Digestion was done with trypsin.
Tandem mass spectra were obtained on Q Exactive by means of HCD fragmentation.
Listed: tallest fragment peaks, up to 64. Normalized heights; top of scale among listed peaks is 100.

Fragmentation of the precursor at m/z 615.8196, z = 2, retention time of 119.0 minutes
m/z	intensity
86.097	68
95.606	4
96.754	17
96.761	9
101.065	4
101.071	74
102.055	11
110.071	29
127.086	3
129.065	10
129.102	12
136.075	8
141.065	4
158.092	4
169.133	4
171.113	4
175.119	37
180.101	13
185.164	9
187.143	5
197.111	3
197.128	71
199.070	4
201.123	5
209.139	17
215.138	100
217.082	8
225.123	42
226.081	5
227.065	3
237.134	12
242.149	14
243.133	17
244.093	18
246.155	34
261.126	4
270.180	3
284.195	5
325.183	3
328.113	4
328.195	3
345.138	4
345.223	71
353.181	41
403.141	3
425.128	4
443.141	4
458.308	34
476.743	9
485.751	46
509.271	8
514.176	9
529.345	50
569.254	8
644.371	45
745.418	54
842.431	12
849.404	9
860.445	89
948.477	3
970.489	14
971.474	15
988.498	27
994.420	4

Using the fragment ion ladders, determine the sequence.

Charge 2+ and m/z 615.8196 put the neutral mass of the precursor at 1229.625 Da.

y ladder, read from the C-terminal end, beginning with water plus a proton (19.018):
y1 175.119: +156.101 = R
y2 246.155: +71.036 = A
y3 345.223: +99.068 = V
y4 458.308: +113.085 = L/I
y5 529.345: +71.037 = A
y6 644.371: +115.026 = D
y7 745.418: +101.047 = T
y8 860.445: +115.027 = D
y9 988.498: +128.053 = Q
Final y -> MH+: 242.13 = possibly E + L/I, or K + N

Result: <gap 242.13>QDTDALVAR, incomplete where a mass is shown. Mass does not tell L from I, so L stands for either.

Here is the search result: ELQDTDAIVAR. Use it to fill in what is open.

242.13 Da is EL, whose residues add up to 242.127.
Peptide mass: 1229.625 Da (calculated).

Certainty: 99%
Interpreted peaks: {"imm L/I": 86.097, "imm Q": 101.071, "a1+": 102.055, "y1-NH3+": 158.092, "int. VA": 171.113, "y1+": 175.119, "int. DT-H2O": 199.070, "a2+": 215.138, "int. DT": 217.082, "b2-H2O+": 225.123, "int. LQ": 242.149, "b2+": 243.133, "int. QD": 244.093, "y2+": 246.155, "int. AIV": 284.195, "y3-NH3+": 328.195, "int. QDT": 345.138, "y3+": 345.223, "b3-H2O+": 353.181, "int. DTDA": 403.141, "y4+": 458.308, "y9-H2O++": 485.751, "y5+": 529.345, "b5-H2O+": 569.254, "y6+": 644.371, "y7+": 745.418, "y8-H2O+": 842.431, "y8+": 860.445, "y9-H2O+": 970.489, "y9-NH3+": 971.474, "y9+": 988.498}